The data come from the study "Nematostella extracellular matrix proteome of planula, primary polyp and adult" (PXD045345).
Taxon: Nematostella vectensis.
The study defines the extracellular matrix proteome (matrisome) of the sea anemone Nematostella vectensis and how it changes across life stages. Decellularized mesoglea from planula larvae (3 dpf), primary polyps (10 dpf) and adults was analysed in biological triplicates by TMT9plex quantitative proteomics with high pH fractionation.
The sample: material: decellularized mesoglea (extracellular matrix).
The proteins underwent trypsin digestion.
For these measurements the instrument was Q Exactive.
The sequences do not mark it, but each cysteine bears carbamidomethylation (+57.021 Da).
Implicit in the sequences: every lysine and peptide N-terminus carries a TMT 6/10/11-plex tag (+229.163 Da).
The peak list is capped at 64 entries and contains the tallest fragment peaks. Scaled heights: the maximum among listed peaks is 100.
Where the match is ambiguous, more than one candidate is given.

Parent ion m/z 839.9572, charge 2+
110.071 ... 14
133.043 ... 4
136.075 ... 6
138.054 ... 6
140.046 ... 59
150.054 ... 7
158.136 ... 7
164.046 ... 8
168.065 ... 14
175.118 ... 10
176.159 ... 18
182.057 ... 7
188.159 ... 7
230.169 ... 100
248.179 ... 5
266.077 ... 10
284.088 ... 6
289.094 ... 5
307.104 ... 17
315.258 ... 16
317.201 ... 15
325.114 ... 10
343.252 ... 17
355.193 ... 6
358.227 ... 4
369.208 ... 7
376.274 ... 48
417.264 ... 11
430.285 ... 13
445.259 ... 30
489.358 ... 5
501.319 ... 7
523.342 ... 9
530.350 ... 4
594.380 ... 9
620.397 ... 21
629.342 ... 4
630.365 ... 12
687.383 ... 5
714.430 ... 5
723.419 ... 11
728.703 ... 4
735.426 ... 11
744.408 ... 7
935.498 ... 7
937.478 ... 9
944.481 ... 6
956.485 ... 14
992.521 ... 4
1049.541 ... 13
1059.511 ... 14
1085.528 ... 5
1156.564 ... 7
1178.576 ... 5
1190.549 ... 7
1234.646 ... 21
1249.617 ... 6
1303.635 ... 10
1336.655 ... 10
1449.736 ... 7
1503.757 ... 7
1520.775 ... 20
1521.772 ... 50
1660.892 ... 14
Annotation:
376.274	y1
489.358	y2
620.397	y3
735.426	y4
937.478	y6
1234.646	y9
317.201	b1
445.259	b2
629.342	b4
944.481	b7
1059.511	b8
1190.549	b9
1303.635	b10
417.264	a2
230.169	intact tag
Hits:
#1 SQPSISDDMIK (secure)
Chemical formula: C66[13C]8H125N15[15N]2O24S
Monoisotopic mass: 1677.9013 Da
Error: -0.9 ppm
Matched intensity: 37%
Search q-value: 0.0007
From protein: Tumor susceptibility gene 101 protein (NEMVEDRAFT_v1g244032, A7SAT5)
Residues: 256-266
Taxon: Nematostella vectensis
Neutral mass: 1677.900 Da
Termini: one end was not made by the enzyme
Order not fixed by the main ion series: P3-S4, S6-D7